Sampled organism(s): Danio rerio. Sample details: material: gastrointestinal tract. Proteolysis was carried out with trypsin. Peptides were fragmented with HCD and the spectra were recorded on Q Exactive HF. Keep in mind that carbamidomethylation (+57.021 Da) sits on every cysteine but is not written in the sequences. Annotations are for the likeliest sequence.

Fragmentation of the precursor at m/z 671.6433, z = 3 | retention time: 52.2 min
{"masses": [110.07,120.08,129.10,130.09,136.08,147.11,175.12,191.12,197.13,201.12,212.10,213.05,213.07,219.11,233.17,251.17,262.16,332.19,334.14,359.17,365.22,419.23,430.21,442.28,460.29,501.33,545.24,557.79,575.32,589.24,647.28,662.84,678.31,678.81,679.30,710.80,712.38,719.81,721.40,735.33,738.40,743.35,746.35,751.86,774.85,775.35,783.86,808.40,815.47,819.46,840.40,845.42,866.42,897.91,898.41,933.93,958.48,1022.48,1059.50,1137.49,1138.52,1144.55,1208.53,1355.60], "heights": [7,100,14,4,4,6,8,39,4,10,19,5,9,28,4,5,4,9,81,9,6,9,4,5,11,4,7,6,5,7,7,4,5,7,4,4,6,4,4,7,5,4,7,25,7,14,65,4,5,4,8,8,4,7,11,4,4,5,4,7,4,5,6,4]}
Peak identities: [(147.11, "y1 +K"), (332.19, "y3 +GQ"), (460.29, "y4 +K"), (575.32, "y5 +D"), (712.38, "y6 +H"), (430.21, "y7 2+ +M[Oxidation]"), (1022.48, "y8 +Y"), (1137.49, "y9 +D"), (1208.53, "y10 +A"), (1355.60, "y11 +F"), (678.31, "y11 2+"), (735.33, "y12 2+ +N"), (783.86, "y13 2+ +P"), (840.40, "y14 2+ +L"), (897.91, "y15 2+ +D"), (219.11, "b2 +FA"), (334.14, "b3 +D"), (719.81, "b12 2+"), (129.10, "y1-H2O"), (130.09, "y1-NH3"), (442.28, "y4-H2O"), (958.48, "y8-CH4SO"), (1144.55, "y10-CH4SO"), (751.86, "y13-CH4SO 2+"), (774.85, "y13-H2O 2+"), (775.35, "y13-NH3 2+"), (808.40, "y14-CH4SO 2+"), (710.80, "b12-H2O 2+"), (191.12, "a2"), (212.10, "internal PN"), (359.17, "internal PNF"), (545.24, "internal PNFAD"), (110.07, "immonium H"), (120.08, "immonium F"), (136.08, "immonium Y"), (898.41, "y15 2+ 13C")]
ID: FADLPNFADYM[Oxidation]HDKGQK 99%
Chemical formula: C90H129N23O28S
Monoisotopic mass: 2011.9098 Da
Error: -0.9 ppm
Share of listed intensity explained: 78%
Cleavages seen: 14 of 16
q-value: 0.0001
Source protein: Sucrase-isomaltase, intestinal (si, A0AC58HWA7)
Residues: 393-409
Stretches of unproven order: F1-A2, G15-Q16